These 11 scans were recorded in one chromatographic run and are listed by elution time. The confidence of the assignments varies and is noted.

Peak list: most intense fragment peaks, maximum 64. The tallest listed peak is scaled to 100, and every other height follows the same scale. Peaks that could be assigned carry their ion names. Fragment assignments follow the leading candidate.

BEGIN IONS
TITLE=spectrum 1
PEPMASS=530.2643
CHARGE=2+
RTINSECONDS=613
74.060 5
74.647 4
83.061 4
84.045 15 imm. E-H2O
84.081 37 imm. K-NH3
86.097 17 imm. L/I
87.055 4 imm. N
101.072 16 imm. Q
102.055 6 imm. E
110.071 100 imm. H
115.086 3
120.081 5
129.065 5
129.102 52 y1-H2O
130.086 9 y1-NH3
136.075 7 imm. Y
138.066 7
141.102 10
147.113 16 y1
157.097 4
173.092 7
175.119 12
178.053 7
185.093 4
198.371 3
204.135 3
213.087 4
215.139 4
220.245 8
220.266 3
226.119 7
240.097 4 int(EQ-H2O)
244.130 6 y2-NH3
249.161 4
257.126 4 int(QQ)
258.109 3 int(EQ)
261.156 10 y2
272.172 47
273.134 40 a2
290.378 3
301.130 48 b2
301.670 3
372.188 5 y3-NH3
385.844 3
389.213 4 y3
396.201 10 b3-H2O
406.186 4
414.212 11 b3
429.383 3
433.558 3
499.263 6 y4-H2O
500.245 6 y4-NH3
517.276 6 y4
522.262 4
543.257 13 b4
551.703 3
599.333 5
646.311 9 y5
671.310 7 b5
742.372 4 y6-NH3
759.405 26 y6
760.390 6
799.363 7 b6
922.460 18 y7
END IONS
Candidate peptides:
* HYLEQQNK | secure
Modifications: none
Molecular formula: C46H70N14O15
Calculated monoisotopic mass: 1058.5145 Da
Intensity explained: 73%
Observed mass: 1058.514 Da
Termini: one end was not made by the enzyme
Residues the ladder does not order: none

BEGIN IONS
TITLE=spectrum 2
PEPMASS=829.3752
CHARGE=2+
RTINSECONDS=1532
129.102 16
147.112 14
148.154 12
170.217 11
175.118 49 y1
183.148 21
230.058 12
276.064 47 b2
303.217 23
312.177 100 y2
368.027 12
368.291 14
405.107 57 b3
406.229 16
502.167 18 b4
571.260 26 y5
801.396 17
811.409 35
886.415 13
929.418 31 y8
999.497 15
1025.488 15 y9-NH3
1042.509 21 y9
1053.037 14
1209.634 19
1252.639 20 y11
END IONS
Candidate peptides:
* C[Carbamidomethyl]DEPILSN[Deamidated]RSGDHR picked at isotope +1 | probable
Modifications: carbamidomethylation on C1 and deamidation on N8
Molecular formula: C65H105N23O26S
Calculated monoisotopic mass: 1655.7322 Da
Intensity explained: 59%
Observed mass: 1656.736 Da (M+1 peak)
Residues the ladder does not order: C1-D2, S7-R9, S10-D12

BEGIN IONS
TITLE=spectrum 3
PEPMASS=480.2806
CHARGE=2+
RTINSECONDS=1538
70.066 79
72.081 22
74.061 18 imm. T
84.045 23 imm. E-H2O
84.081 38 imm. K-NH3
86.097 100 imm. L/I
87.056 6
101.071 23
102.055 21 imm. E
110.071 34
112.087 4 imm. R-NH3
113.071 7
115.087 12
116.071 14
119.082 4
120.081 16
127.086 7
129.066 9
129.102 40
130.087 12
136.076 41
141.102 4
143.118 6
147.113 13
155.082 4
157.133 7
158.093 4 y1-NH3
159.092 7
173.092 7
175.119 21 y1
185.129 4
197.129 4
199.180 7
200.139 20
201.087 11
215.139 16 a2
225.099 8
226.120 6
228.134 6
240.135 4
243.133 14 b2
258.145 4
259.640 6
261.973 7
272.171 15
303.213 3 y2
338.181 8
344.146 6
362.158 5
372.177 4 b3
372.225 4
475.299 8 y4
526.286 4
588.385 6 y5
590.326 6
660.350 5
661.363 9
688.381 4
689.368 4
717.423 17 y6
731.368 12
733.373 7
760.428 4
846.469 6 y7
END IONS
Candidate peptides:
* LEELATKR | probable
Modifications: none
Molecular formula: C41H74N12O14
Calculated monoisotopic mass: 958.5447 Da
Intensity explained: 35%
Observed mass: 958.547 Da
Termini: one end was not made by the enzyme
Residues the ladder does not order: A5-T6

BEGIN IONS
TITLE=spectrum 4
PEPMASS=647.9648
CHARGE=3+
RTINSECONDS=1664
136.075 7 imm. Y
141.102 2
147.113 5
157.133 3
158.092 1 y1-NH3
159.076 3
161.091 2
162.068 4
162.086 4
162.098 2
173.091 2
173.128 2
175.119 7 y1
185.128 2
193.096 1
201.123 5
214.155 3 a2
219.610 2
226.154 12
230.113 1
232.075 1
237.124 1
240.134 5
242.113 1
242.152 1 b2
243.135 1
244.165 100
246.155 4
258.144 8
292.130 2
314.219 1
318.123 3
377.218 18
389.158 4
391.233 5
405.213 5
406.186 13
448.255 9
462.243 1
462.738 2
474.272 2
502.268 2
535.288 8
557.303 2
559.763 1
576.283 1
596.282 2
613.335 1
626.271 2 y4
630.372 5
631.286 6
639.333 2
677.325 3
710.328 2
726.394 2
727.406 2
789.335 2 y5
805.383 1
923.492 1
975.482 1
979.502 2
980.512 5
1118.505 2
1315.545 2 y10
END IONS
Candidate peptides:
* [Carbamidomethyl]-ALEQKPDDAQYYC[Carbamidomethyl]QR | outside chance
Observed mass: 1940.873 Da

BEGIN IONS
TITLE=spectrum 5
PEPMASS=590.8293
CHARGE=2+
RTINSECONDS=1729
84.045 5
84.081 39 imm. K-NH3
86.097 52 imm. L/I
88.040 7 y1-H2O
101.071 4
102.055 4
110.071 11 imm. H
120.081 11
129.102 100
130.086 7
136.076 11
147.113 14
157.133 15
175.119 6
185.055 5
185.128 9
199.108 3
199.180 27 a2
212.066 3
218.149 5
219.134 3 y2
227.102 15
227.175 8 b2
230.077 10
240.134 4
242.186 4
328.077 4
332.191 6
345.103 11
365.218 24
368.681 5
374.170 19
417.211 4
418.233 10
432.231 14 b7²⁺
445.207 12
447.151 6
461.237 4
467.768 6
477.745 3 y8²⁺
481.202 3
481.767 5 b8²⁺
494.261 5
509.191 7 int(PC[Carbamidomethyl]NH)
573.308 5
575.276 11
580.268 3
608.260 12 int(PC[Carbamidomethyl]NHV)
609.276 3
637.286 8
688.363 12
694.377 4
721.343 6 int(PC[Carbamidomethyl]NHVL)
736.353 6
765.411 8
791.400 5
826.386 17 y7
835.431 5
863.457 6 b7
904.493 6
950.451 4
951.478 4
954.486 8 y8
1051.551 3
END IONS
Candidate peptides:
* IIKPC[Carbamidomethyl]NHVLS | outside chance
Observed mass: 1179.644 Da

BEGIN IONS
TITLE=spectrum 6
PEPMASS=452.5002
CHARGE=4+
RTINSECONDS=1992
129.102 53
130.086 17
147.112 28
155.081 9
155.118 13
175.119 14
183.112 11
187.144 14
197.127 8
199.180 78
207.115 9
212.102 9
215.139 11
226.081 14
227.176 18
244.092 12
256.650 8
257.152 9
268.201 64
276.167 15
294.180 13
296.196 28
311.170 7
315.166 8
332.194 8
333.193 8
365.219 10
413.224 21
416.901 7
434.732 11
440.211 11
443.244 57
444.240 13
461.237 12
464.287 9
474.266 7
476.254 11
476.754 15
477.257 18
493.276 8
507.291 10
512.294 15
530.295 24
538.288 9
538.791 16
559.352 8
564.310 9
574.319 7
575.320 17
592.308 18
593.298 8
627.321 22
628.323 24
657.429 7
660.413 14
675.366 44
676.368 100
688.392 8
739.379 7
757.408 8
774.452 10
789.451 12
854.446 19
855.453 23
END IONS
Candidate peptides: no reliable match
Observed mass: 1805.972 Da

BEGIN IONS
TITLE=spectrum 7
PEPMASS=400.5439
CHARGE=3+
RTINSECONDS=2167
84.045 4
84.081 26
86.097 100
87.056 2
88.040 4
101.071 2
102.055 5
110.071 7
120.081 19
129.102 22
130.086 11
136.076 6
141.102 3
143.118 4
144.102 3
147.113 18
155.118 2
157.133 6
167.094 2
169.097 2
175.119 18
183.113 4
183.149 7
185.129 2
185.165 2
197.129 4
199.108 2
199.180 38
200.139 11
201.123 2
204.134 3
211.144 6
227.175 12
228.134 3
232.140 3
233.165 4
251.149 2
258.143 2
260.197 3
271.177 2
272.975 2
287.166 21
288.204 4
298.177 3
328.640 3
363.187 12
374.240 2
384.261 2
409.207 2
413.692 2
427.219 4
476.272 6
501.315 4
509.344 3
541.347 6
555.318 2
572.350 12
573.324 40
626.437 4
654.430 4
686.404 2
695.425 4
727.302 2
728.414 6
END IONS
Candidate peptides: no confident match
Observed mass: 1198.610 Da

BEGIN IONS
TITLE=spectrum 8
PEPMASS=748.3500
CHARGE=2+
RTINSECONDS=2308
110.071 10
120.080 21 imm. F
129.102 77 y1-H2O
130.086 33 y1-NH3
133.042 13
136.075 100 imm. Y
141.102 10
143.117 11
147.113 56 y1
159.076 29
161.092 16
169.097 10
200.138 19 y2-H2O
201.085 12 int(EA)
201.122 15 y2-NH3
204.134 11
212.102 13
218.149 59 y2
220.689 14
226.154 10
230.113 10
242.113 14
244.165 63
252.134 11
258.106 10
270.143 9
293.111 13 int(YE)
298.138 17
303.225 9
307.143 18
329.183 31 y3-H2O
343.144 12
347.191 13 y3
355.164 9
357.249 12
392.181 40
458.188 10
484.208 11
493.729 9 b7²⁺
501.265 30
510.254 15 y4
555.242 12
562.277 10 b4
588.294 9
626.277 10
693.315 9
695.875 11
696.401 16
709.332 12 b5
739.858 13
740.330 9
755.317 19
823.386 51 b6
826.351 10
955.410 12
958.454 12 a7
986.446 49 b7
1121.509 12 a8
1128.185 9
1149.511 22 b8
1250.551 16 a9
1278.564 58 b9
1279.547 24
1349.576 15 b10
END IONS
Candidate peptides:
* [Carbamidomethyl]-GRYQFNYYEAK | outside chance
Observed mass: 1494.685 Da

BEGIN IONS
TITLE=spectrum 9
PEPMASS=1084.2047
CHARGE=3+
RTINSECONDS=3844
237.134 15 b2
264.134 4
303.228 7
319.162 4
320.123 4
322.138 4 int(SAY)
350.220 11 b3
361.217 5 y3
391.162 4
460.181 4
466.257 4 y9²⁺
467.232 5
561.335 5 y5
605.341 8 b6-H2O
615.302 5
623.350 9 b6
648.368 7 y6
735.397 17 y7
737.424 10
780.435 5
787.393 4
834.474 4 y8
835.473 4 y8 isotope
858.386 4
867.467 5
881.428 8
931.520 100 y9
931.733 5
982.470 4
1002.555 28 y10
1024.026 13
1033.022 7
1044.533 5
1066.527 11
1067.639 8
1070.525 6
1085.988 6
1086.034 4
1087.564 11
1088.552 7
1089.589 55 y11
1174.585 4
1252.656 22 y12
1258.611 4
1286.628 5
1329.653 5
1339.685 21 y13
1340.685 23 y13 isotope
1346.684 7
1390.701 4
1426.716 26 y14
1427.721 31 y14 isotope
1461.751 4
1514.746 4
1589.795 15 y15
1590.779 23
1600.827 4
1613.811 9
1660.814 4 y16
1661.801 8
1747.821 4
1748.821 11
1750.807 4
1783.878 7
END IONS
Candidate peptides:
* VHISSVRSGYSTARSAYSSYSAPVSSSLSVR picked at isotope +2 | probable
Modifications: none
Molecular formula: C139H222N42O48
Calculated monoisotopic mass: 3247.6222 Da
Intensity explained: 61%
Observed mass: 3249.592 Da (M+2 peak)
Residues the ladder does not order: V1-H2, S4-V6, R7-S15, S27-L28, S29-R31

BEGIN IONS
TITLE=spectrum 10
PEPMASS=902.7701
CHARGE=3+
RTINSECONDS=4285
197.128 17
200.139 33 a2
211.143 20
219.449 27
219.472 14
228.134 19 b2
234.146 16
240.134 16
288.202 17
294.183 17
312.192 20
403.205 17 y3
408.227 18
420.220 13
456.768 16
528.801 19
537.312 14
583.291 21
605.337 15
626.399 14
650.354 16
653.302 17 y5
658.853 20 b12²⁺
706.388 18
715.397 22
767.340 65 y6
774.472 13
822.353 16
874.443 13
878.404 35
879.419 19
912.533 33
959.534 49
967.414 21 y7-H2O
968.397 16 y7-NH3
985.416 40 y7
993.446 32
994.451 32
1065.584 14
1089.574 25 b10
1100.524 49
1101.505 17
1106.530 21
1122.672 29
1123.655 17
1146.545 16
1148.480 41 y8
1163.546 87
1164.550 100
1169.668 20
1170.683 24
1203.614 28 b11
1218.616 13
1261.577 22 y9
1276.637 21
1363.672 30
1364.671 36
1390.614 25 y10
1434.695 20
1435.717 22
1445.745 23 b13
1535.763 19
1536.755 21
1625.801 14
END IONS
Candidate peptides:
* NIITHAPNLDNIELYW[Dioxidation]NSYNNR | probable
Modifications: dioxidation on W16
Molecular formula: C119H176N34O39
Calculated monoisotopic mass: 2705.2834 Da
Intensity explained: 26%
Observed mass: 2705.288 Da
Residues the ladder does not order: N1-I2, I3-D10, S18-Y19, N20-R22

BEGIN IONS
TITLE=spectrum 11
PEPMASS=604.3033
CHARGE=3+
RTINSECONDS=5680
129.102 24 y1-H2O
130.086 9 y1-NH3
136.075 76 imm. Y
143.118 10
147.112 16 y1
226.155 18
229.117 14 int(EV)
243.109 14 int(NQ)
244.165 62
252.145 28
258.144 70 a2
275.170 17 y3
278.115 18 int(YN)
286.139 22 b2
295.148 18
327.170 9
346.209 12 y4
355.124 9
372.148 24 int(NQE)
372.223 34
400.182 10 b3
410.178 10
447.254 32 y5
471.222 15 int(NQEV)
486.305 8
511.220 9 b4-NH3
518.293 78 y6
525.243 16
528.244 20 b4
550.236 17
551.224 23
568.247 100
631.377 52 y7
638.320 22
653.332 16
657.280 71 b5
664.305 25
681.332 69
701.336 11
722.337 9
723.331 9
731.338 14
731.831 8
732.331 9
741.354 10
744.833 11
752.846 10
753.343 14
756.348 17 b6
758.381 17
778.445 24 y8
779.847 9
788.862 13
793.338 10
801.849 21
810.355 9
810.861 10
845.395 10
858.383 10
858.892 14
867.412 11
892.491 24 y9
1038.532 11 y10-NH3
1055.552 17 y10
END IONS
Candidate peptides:
* [Carbamidomethyl]-DINQEVYNFLATAGAK | favoured
Observed mass: 1809.888 Da

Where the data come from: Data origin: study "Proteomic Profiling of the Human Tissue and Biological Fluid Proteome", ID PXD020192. The sample derives from Homo sapiens. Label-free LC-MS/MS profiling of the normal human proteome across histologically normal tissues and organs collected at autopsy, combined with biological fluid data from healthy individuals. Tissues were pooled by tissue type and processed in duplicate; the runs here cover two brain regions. Conditions of this sample: material: medulla oblongata; clinical group: normal. The proteins had been digested by trypsin. Acquisition: HCD on Q Exactive HF.